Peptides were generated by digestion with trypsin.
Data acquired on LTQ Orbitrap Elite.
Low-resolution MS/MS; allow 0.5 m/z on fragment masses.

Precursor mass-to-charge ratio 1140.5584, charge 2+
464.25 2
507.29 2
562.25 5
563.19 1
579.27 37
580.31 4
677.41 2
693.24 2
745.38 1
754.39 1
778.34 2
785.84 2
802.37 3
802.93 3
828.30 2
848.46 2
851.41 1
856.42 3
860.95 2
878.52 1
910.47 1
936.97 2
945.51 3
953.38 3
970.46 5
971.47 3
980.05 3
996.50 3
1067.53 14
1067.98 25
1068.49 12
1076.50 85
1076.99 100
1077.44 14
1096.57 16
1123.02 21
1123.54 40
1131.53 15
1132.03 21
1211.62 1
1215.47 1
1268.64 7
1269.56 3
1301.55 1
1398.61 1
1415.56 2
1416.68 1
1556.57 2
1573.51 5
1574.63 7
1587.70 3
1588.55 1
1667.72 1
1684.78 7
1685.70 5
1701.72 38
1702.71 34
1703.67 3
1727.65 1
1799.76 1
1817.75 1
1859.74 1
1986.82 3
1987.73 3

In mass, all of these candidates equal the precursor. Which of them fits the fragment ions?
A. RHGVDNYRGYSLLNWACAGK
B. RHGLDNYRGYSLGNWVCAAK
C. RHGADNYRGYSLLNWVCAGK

B
Matched fragment ions of the b and y series: 2 for A, 16 for B and 3 for C.

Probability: 0.99
Peak assignments: 464.25 [b(4)]; 562.25 [b(5)-NH3]; 563.19 [b(5)-NH3 iso1]; 579.27 [b(5)]; 580.31 [b(5) iso1]; 802.37 [b(14)^2+]; 848.46 [y(8)]; 856.42 [b(7)]; 996.50 [b(17)^2+]; 1067.98 [b(19)^2+]; 1131.53 [prec-H2O^2+]; 1268.64 [y(12)]; 1269.56 [y(12) iso1]; 1587.70 [y(14)]; 1588.55 [y(14) iso1]; 1684.78 [y(15)-NH3]; 1685.70 [y(15)-NH3 iso1]; 1701.72 [y(15)]; 1702.71 [y(15) iso1]; 1986.82 [y(18)]; 1987.73 [y(18) iso1]